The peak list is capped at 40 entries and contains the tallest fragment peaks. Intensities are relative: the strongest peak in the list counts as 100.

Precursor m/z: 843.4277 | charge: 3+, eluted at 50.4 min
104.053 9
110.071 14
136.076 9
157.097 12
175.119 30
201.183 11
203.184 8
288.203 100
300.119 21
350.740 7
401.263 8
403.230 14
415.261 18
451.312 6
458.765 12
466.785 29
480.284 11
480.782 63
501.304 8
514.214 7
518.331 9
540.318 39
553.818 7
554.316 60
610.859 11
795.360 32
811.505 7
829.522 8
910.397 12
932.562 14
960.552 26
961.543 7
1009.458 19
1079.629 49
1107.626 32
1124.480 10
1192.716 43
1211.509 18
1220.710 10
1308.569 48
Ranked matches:
1. (itraq8)-GRPITMFIPSDVDNYDDIR	0.99
Chemical formula: C104[13C]7H174N29[15N]O35S | Precursor mass error: -2.8 ppm | Cleavages seen: 13 of 18 | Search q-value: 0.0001 | Observed mass: 2527.261 Da
Peaks accounted for:
- y2, 288.203
- b6++, 480.782
- b7++, 554.316
- a7, 1079.629
- y11, 1308.569
- a8, 1192.716
- b7, 1107.626
- y6, 795.360
- y1, 175.119
- b6, 960.552
- internal-PSD, 300.119
- y8, 1009.458
- y10, 1211.509
- b5++, 415.261
- y3, 403.230
- a6, 932.562
- y7, 910.397
- b8++, 610.859
- y9, 1124.480
- b8, 1220.710
- immonium M, 104.053
- immonium Y, 136.076
- b2, 518.331
- b5, 829.522
- b2-NH3, 501.304
- internal-PSDVD, 514.214
- b5-H2O, 811.505

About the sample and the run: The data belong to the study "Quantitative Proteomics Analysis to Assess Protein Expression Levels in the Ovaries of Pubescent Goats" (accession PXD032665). The sample originates from Capra hircus. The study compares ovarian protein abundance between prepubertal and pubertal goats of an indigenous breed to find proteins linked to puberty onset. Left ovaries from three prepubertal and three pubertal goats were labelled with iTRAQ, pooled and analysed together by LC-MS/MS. Digestion of the proteins employed trypsin. The data come from Q Exactive HF.